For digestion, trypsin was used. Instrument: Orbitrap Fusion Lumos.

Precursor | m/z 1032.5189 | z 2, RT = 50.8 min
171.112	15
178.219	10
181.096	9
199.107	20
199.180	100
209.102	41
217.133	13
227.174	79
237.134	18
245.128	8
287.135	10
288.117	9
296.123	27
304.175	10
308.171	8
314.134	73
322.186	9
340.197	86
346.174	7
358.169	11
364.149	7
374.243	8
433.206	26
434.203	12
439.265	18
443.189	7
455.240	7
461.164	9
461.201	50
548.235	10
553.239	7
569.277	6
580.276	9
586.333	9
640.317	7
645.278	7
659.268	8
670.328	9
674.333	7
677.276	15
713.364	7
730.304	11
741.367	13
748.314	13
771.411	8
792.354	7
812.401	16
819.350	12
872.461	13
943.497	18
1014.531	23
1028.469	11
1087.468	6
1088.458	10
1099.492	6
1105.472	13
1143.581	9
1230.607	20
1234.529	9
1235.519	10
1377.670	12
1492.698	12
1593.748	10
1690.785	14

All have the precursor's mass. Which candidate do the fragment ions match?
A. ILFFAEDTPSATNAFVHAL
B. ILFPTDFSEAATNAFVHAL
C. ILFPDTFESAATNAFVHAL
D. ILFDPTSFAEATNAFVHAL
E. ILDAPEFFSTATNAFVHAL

B fits best. Matched fragment ions of the b and y series: 9 for A, 15 for B, 13 for C, 11 for D and 8 for E.

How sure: 99%
Peak identities: int(PT-28) (171.112), int(PT-18) (181.096), int(PT) (199.107), a2 (199.180), int(HA) (209.102), int(FP-28) (217.133), b2 (227.174), int(VH) (237.134), int(FP) (245.128), int(ATN) (287.135), int(SEA) (288.117), int(PTD-18) (296.123), int(VHA) (308.171), int(PTD) (314.134), y3-18 (322.186), y3 (340.197), int(FPT) (346.174), int(AATN) (358.169), int(TDF) (364.149), b3 (374.243), int(TNAF) (434.203), y4 (439.265), int(AFVH) (455.240), int(FPTD) (461.201), int(PTDFS) (548.235), y5 (586.333), int(PTDFSE) (677.276), y7 (771.411), y8 (872.461), y9 (943.497), y10 (1014.531), y11 (1143.581), y12 (1230.607), y13 (1377.670), y14 (1492.698), y15 (1593.748), y16 (1690.785)